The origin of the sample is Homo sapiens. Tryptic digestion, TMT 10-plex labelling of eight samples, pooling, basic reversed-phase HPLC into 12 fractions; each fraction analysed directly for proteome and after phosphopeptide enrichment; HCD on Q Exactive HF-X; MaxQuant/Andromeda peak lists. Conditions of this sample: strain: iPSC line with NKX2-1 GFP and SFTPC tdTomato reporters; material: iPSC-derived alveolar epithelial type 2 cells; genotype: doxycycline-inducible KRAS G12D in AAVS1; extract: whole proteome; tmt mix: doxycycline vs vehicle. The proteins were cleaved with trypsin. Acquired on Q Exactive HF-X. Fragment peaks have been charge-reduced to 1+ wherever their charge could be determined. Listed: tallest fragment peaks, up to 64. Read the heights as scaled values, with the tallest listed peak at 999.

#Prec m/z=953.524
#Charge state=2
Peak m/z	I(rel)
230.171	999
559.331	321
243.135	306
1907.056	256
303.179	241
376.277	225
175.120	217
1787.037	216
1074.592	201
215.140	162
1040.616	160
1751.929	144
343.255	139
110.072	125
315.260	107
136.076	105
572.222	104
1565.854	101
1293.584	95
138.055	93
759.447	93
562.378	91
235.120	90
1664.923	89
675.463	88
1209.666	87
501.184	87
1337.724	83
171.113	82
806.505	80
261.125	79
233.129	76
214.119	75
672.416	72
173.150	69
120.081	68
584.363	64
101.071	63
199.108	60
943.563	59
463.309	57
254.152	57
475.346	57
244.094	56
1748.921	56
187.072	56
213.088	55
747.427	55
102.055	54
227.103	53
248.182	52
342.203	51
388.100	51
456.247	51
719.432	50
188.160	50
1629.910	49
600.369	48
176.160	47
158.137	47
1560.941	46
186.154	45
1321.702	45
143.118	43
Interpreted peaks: 101.071 [imm(Q)], 102.055 [imm(E)], 120.081 [imm(F)], 175.120 [y1], 215.140 [a2], 230.171 [cleaved tag], 243.135 [b2], 342.203 [b3], 456.247 [b4], 1209.666 [y8], 1337.724 [y9]
Suggested sequence: LEVNLQAMK(+229.16)AQFER (0.90)
Formula: C81[13C]4H141N22[15N]O24S; Theoretical neutral mass: 1905.0345 Da; Share of listed intensity explained: 30%; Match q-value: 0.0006; Protein match: Myosin-9 (MYH9, P35579); Position in protein: 1558-1571; Precursor neutral mass: 1905.033 Da